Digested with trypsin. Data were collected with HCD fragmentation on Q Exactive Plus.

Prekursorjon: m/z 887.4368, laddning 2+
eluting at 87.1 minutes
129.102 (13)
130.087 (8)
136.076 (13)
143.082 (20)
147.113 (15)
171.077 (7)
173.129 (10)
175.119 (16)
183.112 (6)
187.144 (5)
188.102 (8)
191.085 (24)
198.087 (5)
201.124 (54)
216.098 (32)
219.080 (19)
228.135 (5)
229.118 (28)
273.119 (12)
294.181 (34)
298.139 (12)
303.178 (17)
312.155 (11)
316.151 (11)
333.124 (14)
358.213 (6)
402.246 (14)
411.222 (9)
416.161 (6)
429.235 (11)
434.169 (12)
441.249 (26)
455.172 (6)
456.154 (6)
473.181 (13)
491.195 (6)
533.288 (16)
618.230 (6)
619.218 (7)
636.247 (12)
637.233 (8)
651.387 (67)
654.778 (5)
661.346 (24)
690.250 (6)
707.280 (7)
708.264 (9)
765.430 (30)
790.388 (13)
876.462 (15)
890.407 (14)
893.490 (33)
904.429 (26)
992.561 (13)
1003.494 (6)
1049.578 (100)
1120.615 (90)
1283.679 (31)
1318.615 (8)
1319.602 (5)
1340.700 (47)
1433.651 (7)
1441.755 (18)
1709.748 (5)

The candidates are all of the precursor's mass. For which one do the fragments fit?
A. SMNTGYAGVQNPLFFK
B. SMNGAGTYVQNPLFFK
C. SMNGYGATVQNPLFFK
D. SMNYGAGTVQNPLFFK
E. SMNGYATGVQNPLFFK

The answer is A, SMNTGYAGVQNPLFFK. In terms of matched b and y ions, the counts are 16 for A, 10 for B, 10 for C, 10 for D and 11 for E.

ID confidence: confident
Assignments: 129.102 [y1-H2O], 130.087 [y1-NH3], 136.076 [Y immonium], 147.113 [y1], 188.102 [int(NT-CO)], 191.085 [a2], 198.087 [int(NT-H2O)], 216.098 [int(NT)], 219.080 [b2], 228.135 [int(VQ)], 273.119 [int(NTG)], 294.181 [y2], 333.124 [b3], 358.213 [int(PLF)], 416.161 [b4-H2O], 434.169 [b4], 441.249 [y3], 473.181 [b5-H2O], 491.195 [b5], 636.247 [b6-H2O], 637.233 [b6-NH3], 651.387 [y5], 707.280 [b7-H2O], 708.264 [b7-NH3], 765.430 [y6], 876.462 [y7-NH3], 893.490 [y7], 992.561 [y8], 1049.578 [y9], 1120.615 [y10], 1283.679 [y11], 1340.700 [y12], 1441.755 [y13]